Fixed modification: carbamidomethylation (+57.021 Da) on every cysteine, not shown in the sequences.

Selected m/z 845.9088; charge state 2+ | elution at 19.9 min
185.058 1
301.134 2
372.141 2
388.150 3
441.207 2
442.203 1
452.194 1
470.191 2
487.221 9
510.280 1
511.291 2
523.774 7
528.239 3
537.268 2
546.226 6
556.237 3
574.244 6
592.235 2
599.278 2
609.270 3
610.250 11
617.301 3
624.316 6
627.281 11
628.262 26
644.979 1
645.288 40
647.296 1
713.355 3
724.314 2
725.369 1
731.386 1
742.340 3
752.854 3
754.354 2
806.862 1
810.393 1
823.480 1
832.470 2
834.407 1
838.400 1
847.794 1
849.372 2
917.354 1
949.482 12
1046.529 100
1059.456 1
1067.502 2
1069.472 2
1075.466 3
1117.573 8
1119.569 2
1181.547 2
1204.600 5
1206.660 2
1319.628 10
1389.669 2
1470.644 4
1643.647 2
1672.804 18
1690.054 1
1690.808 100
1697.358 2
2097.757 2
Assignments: y5 = 624.316; y8 = 949.482; y9 = 1046.529; y9(2+) = 523.774; y10 = 1117.573; y11 = 1204.600; y12 = 1319.628; y14(2+) = 752.854; b5 = 487.221; b6 = 574.244; b7 = 645.288; b8 = 742.340; b11 = 1067.502; b12 = 1181.547; y7-H2O = 834.407; b5-NH3 = 470.191; b6-H2O = 556.237; b7-H2O = 627.281; b7-NH3 = 628.262; b8-H2O = 724.314; prec = 1690.808; int SNAD = 388.150; int PPEVN = 537.268
Candidates:
1. VSNADSAPPEVNSFTR, 0.99
Modified residues: none
Precursor mass error: +4.3 ppm
Cleavages seen: 8 of 15
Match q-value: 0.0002
Stretches of unproven order: V1-S2, N3-A4, P9-V11, S13-R16

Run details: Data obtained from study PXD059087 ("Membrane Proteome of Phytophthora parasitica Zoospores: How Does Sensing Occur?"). The material is from Phytophthora nicotianae. The study asks which membrane proteins of Phytophthora parasitica zoospores could mediate environmental sensing, and whether they are polarized between flagella and cell body. Flagella and cell bodies were separated by vortexing, enriched for membrane proteins, gel-fractionated into bands and analysed by label-free LC-MS/MS in four biological replicates per fraction. Experimental condition: material: zoospore flagella membrane fraction; time: zoospore stage; medium: V8 liquid medium, then 2% water agar for 7 days, zoospores released in water; extract: membrane-enriched (Mem-PER), SDS-PAGE gel band in-gel tryptic digest. Protease: trypsin. Instrument = timsTOF Pro.